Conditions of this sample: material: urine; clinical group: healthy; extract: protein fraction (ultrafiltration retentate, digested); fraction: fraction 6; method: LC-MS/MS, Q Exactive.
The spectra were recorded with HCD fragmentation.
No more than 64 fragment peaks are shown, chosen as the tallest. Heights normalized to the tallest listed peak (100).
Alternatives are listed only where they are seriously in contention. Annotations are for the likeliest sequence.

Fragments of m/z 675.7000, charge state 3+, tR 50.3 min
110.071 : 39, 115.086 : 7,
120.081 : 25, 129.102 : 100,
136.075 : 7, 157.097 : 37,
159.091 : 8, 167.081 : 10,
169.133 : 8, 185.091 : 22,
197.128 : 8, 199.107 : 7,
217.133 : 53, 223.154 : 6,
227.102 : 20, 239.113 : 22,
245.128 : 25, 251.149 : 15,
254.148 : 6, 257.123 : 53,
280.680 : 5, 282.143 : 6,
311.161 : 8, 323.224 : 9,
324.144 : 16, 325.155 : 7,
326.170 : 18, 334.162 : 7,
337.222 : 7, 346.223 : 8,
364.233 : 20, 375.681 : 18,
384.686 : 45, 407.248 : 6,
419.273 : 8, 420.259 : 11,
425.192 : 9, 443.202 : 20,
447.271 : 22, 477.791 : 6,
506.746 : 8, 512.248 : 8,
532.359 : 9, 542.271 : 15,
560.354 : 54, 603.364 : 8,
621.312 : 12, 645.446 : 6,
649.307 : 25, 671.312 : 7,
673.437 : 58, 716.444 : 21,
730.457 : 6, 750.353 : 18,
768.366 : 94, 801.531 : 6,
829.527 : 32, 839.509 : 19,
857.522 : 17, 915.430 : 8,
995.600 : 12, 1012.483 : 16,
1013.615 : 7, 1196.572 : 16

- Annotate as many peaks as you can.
  110.071 immonium H; 120.081 immonium F; 129.102 a2; 157.097 b2; 159.091 immonium W; 167.081 PS-H2O internal; 169.133 VP-CO internal; 185.091 PS internal; 197.128 VP internal; 199.107 PE-CO internal; 217.133 PF-CO internal; 223.154 LH-CO internal; 227.102 PE internal; 239.113 y2-H2O; 245.128 PF internal; 251.149 LH internal; 254.148 b3; 257.123 y2; 282.143 PSP internal; 324.144 WH internal; 326.170 PEV internal; 364.233 LHL internal; 375.681 y6-H2O²⁺; 384.686 y6²⁺; 425.192 y3-H2O; 443.202 y3; 447.271 PVLH internal; 506.746 y8²⁺; 512.248 PEVW internal; 542.271 y4; 560.354 PVLHL internal; 603.364 b6; 649.307 PEVWH internal; 671.312 y5; 673.437 PVLHLI internal; 716.444 b7; 750.353 y6-H2O; 768.366 y6; 801.531 a8; 829.527 b8; 915.430 y7; 995.600 b10-H2O; 1012.483 y8; 1013.615 b10; 1196.572 y10

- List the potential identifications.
  GVPVLHLIPSPFPEVWHT, 0.90

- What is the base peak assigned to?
  The peak at m/z 129.102 is a2: the first 2 residues (GV), charge 1+, minus CO.

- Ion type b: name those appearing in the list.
  b2, b3, b6, b7, b8 and b10.